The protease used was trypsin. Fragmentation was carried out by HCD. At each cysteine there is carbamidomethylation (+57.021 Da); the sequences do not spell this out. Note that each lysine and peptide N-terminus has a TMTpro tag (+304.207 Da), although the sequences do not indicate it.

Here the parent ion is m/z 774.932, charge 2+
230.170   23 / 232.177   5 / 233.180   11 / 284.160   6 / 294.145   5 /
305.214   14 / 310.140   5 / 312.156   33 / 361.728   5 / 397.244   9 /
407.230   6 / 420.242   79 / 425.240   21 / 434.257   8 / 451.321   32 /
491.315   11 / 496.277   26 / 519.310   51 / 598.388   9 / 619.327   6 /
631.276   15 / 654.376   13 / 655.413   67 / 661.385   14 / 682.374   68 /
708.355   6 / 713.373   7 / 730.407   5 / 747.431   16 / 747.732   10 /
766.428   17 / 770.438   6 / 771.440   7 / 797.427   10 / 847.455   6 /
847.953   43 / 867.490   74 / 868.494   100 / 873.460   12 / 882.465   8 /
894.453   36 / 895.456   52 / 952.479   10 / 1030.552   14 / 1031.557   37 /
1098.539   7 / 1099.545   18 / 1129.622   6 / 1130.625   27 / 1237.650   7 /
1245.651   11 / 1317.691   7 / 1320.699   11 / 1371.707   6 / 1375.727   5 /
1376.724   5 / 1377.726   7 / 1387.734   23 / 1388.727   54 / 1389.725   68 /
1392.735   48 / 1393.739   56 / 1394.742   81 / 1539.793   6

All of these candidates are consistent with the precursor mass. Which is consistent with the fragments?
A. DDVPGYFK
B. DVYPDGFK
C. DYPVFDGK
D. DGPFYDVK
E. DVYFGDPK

B - DVYPDGFK. b and y ions matched: 5 for A, 12 for B, 5 for C, 4 for D and 9 for E.

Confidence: 99%
What each peak is: {"420.242": "b1", "867.490": "y5", "682.374": "b3", "655.413": "y3", "519.310": "b2", "894.453": "b5", "451.321": "y1", "425.240": "y5-H2O 2+", "305.214": "intact tag", "1030.552": "y6", "654.376": "a3", "491.315": "a2", "598.388": "y2", "1098.539": "b7", "770.438": "y4", "1129.622": "y7"}